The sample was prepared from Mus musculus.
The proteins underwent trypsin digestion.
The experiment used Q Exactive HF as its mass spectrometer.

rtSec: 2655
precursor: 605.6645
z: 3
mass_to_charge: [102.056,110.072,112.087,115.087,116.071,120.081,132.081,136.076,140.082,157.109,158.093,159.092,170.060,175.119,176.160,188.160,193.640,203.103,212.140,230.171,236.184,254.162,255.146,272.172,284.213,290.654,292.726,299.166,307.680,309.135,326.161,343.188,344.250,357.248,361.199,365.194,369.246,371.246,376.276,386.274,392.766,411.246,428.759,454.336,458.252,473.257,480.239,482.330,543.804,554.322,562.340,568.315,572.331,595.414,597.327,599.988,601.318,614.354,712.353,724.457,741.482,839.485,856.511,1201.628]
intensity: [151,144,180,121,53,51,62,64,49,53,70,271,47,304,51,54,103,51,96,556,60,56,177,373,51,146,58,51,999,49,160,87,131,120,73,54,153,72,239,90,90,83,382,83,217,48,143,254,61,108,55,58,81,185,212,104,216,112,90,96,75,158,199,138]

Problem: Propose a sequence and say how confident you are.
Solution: [TMT6plex]-RLIEDTEDWRPR (prob. 99%)

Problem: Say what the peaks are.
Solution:
102.056  Imm-E
112.087  Imm-R-NH3
157.109  y1-H2O
158.093  y1-NH3
159.092  Imm-W
175.119  y1
193.640  b1^2
230.171  intact tag
254.162  y2-H2O
255.146  y2-NH3
272.172  y2
299.166  y4-NH3^2
307.680  y4^2
343.188  int(WR)
365.194  y5^2
371.246  b4^2
386.274  b1
411.246  y3-NH3
428.759  b5^2
480.239  y7^2
482.330  b2-NH3
543.804  b7^2
595.414  b3-NH3
597.327  y4-NH3
599.988  precursor-NH3^3
601.318  b8^2
614.354  y4
712.353  y5-NH3
724.457  b4-NH3
741.482  b4
839.485  b5-NH3
856.511  b5
1201.628  b8

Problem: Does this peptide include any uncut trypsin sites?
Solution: 1; cleavage was missed after R1.

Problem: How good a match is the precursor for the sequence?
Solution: A theoretical m/z of 605.6619 puts the error at +4.3 ppm.

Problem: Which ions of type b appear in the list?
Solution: b1, b4, b5, b7 and b8.